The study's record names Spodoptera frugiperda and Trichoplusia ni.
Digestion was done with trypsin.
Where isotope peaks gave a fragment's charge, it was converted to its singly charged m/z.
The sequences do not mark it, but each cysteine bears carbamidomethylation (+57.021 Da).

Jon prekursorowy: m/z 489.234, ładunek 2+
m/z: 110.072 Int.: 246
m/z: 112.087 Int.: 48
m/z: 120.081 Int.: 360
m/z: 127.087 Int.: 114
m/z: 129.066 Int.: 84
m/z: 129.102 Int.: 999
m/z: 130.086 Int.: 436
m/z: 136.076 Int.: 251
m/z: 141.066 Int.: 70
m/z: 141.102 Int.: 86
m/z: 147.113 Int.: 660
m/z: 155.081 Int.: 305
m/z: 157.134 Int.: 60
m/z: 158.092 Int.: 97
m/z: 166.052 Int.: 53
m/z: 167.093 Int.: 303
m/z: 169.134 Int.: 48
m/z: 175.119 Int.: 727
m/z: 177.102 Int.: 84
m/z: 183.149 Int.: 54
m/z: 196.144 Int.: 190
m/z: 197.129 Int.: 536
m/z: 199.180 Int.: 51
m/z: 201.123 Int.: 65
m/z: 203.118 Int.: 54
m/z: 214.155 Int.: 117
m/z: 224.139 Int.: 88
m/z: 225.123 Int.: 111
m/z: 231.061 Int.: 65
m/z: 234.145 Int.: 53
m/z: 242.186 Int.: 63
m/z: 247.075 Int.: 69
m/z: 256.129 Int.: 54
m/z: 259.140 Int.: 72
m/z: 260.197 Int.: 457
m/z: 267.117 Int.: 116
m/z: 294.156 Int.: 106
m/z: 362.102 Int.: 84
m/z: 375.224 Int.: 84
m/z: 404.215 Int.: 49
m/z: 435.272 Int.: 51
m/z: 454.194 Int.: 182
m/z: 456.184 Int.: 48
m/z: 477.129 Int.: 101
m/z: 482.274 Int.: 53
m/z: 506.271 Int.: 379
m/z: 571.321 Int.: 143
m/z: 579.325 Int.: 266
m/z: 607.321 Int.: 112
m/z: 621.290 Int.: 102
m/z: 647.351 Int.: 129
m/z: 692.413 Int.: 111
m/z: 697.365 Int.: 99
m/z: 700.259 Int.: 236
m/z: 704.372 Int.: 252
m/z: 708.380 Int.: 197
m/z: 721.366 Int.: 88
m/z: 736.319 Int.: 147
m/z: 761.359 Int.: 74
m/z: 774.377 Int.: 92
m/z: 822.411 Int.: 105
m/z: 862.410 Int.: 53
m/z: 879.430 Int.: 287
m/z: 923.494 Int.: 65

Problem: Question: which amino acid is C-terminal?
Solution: K, that is, lysine.

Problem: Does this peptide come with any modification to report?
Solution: No.

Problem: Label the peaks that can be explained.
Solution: 147.113 [y1], 260.197 [y2], 375.224 [y3], 621.290 [y5], 736.319 [y6], 129.102 [y1-H2O], 130.086 [y1-NH3], 242.186 [y2-H2O], 224.139 [b2-H2O], 225.123 [b2-NH3], 454.194 [b4-H2O], 700.259 [b6-H2O], 214.155 [a2], 362.102 [int. DDM], 477.129 [int. DDMD]

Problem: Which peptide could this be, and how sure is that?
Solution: QLDDMDLK (near certain)

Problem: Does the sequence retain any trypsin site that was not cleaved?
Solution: Zero missed sites.